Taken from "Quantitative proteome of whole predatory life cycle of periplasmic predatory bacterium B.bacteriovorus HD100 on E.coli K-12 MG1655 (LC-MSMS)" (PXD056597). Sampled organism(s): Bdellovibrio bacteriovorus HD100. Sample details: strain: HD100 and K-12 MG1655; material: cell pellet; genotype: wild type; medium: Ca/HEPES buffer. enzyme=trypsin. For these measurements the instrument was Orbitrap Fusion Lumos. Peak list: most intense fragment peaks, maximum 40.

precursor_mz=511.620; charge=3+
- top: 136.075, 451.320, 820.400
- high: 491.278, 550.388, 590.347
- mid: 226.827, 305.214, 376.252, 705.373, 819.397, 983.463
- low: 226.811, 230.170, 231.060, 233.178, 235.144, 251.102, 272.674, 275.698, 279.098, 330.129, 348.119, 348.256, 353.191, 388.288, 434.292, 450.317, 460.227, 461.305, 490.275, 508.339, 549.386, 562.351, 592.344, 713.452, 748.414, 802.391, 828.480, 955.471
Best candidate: (tmtpro)-ADVDDYVK(tmtpro)
Confidence: firm
Other candidates: none
Chemical formula: C56[13C]14H111N11[15N]4O22 | Calculated monoisotopic mass: 1531.8379 Da | Matched intensity: 89% | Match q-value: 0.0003 | Order not shown by the fragments: none
Fragment matches:
  136.075 immonium Y
  231.060 internal DD
  251.102 internal DY-CO
  275.698 y2++
  279.098 internal DY
  305.214 cleaved tag
  330.129 internal DVD
  348.256 a1
  376.252 b1
  434.292 y1-NH3
  451.320 y1
  491.278 b2
  550.388 y2
  562.351 a3
  590.347 b3
  705.373 b4
  713.452 y3
  802.391 b5-H2O
  820.400 b5
  828.480 y4
  955.471 a6
  983.463 b6